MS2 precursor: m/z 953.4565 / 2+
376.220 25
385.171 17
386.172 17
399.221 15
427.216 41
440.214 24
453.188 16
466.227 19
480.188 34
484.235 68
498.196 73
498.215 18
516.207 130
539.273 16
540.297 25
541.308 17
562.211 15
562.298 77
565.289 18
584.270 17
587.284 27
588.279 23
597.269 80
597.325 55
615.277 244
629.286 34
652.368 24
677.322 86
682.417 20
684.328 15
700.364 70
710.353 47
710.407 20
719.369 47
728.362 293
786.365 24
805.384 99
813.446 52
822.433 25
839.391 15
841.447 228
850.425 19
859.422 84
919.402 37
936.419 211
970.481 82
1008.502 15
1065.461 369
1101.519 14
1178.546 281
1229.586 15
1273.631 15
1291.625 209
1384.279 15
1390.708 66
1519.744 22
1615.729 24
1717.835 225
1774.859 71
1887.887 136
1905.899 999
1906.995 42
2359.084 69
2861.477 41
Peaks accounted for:
376.220,y(4)
562.298,y(5) +W
677.322,y(6) +D
805.384,y(7) +Q
936.419,y(8) +M
1065.461,y(9) +E
1178.546,y(10) +I
1291.625,y(11) +L
1390.708,y(12) +V
1519.744,y(13) +E
1717.835,y(15) +PT
859.422,y(15)++
1774.859,y(16) +G
516.207,b(5)
615.277,b(6) +V
728.362,b(7) +L
841.447,b(8) +I
970.481,b(9) +E
1101.519,b(10) +M
1229.586,b(11) +Q
919.402,y(8)-NH3
1273.631,y(11)-H2O
850.425,y(15)-H2O++
498.196,b(5)-H2O
597.269,b(6)-H2O
710.353,b(7)-H2O
587.284,a(6)
700.364,a(7)
813.446,a(8)
1905.899,precursor
385.171,internal-GPTE
427.216,internal-PTEV
540.297,internal-PTEVL
Shortlist:
1. MGPTEVLIEMQDWTGAK [confident]
Elemental formula: C83H132N20O27S2
Calculated mass: 1904.9012 Da
Intensity explained: 82%

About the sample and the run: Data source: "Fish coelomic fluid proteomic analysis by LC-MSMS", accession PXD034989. The peptides result from digestion with trypsin. The measurements were made on timsTOF Pro.